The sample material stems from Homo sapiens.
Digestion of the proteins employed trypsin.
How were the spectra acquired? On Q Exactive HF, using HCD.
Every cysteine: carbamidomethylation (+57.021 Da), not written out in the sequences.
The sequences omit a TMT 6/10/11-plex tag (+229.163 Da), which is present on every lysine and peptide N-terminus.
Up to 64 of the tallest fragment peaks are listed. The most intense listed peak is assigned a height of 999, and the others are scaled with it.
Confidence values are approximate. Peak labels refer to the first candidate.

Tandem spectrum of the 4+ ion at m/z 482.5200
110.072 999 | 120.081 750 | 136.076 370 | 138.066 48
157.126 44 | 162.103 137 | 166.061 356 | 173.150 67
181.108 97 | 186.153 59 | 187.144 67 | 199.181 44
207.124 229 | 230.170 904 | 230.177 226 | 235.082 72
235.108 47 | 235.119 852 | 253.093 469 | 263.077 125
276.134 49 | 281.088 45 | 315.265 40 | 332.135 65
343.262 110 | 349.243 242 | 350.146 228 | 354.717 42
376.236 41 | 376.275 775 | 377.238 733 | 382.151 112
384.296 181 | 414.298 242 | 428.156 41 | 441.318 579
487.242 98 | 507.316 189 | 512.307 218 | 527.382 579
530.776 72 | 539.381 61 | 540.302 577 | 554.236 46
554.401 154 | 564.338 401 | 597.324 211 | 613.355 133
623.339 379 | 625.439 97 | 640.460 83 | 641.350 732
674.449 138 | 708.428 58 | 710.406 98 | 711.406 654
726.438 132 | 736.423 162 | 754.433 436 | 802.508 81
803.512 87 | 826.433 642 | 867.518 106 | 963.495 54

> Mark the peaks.
110.07 imm. H, 120.08 imm. F, 136.08 imm. Y, 207.12 int PH-CO, 230.17 cleaved tag, 235.12 int PH, 253.09 int HD, 349.24 a1, 350.15 int PHD, 376.28 y1, 377.24 b1, 507.32 y2, 512.31 a2, 530.78 y7^2, 540.30 b2, 554.24 int PHDFG, 564.34 y3, 613.36 a3, 623.34 b3-H2O, 641.35 b3, 711.41 y4, 726.44 a4, 736.42 b4-H2O, 754.43 b4, 826.43 y5, 867.52 b5, 963.50 y6

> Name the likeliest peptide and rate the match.
FYTLIPHDFGMK - 99%

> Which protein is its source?
Poly [ADP-ribose] polymerase 1 (PARP1, P09874), residues 736 to 747.